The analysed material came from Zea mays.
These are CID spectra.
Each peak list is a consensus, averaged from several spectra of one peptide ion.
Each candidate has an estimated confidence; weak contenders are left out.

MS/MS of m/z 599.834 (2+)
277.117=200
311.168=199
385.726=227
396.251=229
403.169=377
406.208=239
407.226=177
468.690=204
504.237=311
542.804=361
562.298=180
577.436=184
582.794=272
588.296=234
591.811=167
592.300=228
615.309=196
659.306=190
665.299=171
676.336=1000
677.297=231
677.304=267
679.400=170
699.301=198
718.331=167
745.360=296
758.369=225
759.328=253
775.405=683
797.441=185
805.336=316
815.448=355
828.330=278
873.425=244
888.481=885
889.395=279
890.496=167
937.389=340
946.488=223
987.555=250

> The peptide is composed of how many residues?
Peptide length = 11 residues.

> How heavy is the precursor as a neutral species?
Neutral mass = 2 × (m/z − 1.00728) = 1197.653 Da.

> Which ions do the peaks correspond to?
y3 +VC[Carbamidomethyl]K 406.21
y5 +GV 562.30
y6 +N 676.34
y7 +V 775.41
y8 +L 888.48
y9 +V 987.56
y10^2+ +P 542.80
b3 +NPV 311.17
y6-17 659.31
b4-17 407.23

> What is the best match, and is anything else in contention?
NPVLVNGVVC[Carbamidomethyl]K 99%

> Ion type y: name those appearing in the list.
y3, y5, y6, y7, y8, y9 and y10.

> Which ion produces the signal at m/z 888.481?
The peak at m/z 888.481 belongs to y8, i.e. the last 8 residues (LVNGVVCK), charge 1+.

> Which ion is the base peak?
The signal at m/z 676.336 corresponds to y6, namely the last 6 residues (NGVVCK), charge 1+.